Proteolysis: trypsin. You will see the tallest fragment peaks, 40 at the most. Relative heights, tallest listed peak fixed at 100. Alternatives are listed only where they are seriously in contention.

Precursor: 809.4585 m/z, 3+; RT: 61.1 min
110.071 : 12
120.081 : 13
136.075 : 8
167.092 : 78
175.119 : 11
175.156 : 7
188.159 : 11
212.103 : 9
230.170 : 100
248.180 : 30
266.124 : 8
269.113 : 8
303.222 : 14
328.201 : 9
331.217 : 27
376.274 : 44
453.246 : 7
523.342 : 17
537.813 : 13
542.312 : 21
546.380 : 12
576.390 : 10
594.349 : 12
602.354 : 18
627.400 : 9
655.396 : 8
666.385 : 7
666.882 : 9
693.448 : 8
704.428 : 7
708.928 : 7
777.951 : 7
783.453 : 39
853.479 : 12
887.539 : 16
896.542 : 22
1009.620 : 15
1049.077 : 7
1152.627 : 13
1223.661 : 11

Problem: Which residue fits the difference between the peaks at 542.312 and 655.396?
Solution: Gap 113.084: leucine or isoleucine (L/I), residue mass 113.084.

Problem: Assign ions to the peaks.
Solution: 376.274 is y1 +K[+229.1629]; 523.342 is y2 +F; 693.448 is y4 +GL; 853.479 is y5 +C[+57.0215]; 1152.627 is y8 +GLE; 1223.661 is y9 +A; 331.217 is b1 +[+229.1629]-T; 542.312 is b3 +PN; 655.396 is b4 +I; 783.453 is b5 +Q; 896.542 is b6 +I; 1009.620 is b7 +I; 602.354 is b8++ +H[+57.0215]; 666.385 is b10++ +AG; 303.222 is a1; 627.400 is a4; 212.103 is int(PN); 266.124 is int(H[+57.0215]A); 453.246 is int(PNIQ); 110.071 is imm. H; 120.081 is imm. F; 230.170 is cleaved tag; 666.882 is b10++ M+1

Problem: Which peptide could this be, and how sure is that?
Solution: [+229.1629]-TPNIQIIH[+57.0215]AGLEC[+57.0215]GLFK[+229.1629] - 90%

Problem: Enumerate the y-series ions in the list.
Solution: y1, y2, y4, y5, y8 and y9.

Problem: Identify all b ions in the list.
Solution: b1, b3, b4, b5, b6, b7, b8 and b10.

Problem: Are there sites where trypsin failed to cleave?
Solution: Missed cleavages: none.